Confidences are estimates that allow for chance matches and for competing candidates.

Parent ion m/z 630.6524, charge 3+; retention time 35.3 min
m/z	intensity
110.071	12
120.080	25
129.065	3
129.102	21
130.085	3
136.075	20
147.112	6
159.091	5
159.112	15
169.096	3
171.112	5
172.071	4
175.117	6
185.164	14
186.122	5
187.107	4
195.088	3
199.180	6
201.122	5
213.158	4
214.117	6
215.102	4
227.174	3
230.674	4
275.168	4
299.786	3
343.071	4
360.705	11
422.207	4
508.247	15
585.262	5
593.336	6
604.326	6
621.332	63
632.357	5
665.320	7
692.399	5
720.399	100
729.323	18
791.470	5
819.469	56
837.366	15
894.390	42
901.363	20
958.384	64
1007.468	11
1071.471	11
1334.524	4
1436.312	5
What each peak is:
ion	m/z
y(1)	147.112
y(3)	275.168
y(4)	422.207
y(5)	585.262
y(7)	729.323
y(9)	901.363
y(10)	958.384
y(11)	1071.471
b(2)	195.088
b(5)	508.247
b(6)	621.332
b(7)	720.399
b(7)++	360.705
b(8)	819.469
y(1)-H2O	129.102
y(1)-NH3	130.085
y(2)-NH3	201.122
y(7)-CH4SO	665.320
y(9)-CH4SO	837.366
y(10)-CH4SO	894.390
y(11)-CH4SO	1007.468
a(6)	593.336
a(8)	791.470
int. GA	129.065
int. GI	171.112
int. LV-CO	185.164
int. LV	213.158
imm H	110.071
imm Y	136.075
Matches:
- HGIEALVVIGGDGSYM[Oxidation]GAK	secure, 99%
Error: +0.0 ppm; Explained intensity: 82%; Bonds covered: 12 of 18; Protein match: ATP-dependent 6-phosphofructokinase (pfkA, Q9KNP2); Observed mass: 1888.935 Da; Stretches of unproven order: H1-G2, I3-A5, G11-D12, G13-S14, G17-A18

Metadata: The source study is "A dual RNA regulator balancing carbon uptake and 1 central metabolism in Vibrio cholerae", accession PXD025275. This one is from Vibrio cholerae O1 biovar El Tor str. N16961. Sample details: material: cell lysate immunoprecipitate; genotype: wild type with empty vector control; treatment: anti-FLAG pull-down; medium: LB; time: mid-log phase. The digestion used trypsin. Data were collected with HCD fragmentation on Q Exactive Plus.